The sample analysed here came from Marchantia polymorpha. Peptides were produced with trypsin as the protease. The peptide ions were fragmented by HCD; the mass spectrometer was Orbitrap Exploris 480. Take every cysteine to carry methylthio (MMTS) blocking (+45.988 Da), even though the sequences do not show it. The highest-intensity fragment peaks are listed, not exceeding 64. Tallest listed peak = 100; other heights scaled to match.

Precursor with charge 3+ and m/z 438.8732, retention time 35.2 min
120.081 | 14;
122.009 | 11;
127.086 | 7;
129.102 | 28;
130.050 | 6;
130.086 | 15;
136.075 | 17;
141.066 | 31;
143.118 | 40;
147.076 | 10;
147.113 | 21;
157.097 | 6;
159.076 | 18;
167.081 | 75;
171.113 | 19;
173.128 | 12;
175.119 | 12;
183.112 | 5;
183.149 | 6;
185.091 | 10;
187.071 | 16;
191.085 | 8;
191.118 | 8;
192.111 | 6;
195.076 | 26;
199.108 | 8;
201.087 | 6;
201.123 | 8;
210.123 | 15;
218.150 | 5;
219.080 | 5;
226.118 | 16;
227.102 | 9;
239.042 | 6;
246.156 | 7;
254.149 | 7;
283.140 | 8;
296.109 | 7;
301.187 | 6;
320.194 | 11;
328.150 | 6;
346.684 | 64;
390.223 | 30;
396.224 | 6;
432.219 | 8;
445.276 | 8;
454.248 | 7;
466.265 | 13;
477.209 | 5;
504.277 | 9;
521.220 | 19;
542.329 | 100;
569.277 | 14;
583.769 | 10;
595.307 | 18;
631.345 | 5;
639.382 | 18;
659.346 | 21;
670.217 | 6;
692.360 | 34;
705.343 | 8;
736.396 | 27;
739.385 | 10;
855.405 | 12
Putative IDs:
  M[+15.9949]AEVEGLDAHAR - probable, 90%
Mods: oxidation on M1 | Matched intensity: 7%
Peaks accounted for:
y1 +R 175.119
y2 +A 246.156
y3^2 +H 192.111
y4 +A 454.248
y5 +D 569.277
y7 +GL 739.385
b2 +M[+15.9949]A 219.080
a2 191.085